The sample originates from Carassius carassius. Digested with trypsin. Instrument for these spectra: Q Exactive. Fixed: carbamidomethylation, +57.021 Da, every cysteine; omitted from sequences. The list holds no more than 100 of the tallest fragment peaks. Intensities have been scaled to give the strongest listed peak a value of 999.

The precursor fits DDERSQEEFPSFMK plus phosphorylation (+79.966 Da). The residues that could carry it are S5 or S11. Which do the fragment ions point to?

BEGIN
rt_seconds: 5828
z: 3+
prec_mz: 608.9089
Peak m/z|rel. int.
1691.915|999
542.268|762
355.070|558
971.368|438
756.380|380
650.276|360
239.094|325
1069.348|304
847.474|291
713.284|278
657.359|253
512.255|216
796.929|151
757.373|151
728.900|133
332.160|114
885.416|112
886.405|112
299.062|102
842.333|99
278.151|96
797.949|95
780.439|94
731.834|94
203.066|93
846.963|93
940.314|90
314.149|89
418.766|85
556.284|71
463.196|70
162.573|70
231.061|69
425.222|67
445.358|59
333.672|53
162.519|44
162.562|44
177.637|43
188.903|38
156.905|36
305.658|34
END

The position is S5, as in DDERS(ph)QEEFPSFMK. The evidence from y4 at 512.255, y6 at 756.380 and b8 at 1069.348 fits S5 and not S11.

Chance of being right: 98%
Fragment ions: b8-98 (971.368), y6 (756.380), b8 (1069.348), b6-98 (713.284), y4 (512.255), int FPS (332.160), y7 (885.416), b7-98 (842.333), y2 (278.151), a2 (203.066), b7 (940.314), int FPS-18 (314.149), b2 (231.061), y3 (425.222)